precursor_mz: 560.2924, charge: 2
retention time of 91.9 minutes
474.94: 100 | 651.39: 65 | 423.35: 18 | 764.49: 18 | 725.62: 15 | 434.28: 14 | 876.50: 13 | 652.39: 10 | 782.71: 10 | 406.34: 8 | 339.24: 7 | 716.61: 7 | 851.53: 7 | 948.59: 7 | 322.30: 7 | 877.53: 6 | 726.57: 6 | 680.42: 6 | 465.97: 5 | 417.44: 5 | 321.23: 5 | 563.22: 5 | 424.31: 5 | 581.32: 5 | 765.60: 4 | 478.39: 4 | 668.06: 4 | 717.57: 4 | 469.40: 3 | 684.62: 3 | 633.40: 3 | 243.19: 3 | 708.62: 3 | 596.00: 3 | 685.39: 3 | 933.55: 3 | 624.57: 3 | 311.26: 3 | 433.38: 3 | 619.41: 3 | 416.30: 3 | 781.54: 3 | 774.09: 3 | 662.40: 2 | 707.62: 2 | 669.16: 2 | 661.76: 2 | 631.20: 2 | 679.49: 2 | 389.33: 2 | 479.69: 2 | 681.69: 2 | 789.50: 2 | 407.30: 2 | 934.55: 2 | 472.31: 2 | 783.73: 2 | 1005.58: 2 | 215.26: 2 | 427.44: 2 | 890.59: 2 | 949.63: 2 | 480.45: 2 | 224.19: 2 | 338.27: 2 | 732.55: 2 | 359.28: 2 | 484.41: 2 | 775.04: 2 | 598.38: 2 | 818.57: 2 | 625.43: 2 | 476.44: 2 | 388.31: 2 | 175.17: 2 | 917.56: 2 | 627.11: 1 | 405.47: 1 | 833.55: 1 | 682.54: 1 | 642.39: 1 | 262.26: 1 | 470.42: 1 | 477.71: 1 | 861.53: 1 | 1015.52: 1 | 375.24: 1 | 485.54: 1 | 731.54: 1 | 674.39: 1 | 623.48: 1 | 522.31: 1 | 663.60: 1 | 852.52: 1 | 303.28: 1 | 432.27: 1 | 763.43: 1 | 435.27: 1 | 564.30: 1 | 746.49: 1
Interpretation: NGPSLEVTFR
Reliability: 0.99
Formula: C49H78N14O16
Share of listed intensity explained: 56%
Bonds covered: 6 of 9
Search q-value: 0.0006
From protein: 6-carboxy-5,6,7,8-tetrahydropterin synthase (Bd1864, Q6MLZ0)
Residues: 86-95
Precursor neutral mass: 1118.570 Da
Ions assigned: 322.30 [y2], 339.24 [b4-NH3], 406.34 [y3-NH3], 407.30 [y3-NH3 iso1], 423.35 [y3], 424.31 [y3 iso1], 469.40 [b5], 470.42 [b5 iso1], 474.94 [y8²⁺], 581.32 [b6-NH3], 633.40 [y5-H2O], 651.39 [y5], 652.39 [y5 iso1], 679.49 [b7-H2O], 680.42 [b7-NH3], 764.49 [y6], 765.60 [y6 iso1], 781.54 [b8-NH3], 851.53 [y7], 852.52 [y7 iso1], 948.59 [y8], 949.63 [y8 iso1]

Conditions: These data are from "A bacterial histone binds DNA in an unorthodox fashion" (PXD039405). Conditions of this sample: organism: Bdellovibrio bacteriovorus; material: cells; extract: sucrose gradient top fraction (soluble cytosolic proteins); method: LTQ Orbitrap Velos, CID, 120 min stepped gradient. Enzyme used for proteolysis: trypsin. MS2 fragmentation method: CID. Fragments were measured at unit resolution, so match them within 0.5 m/z.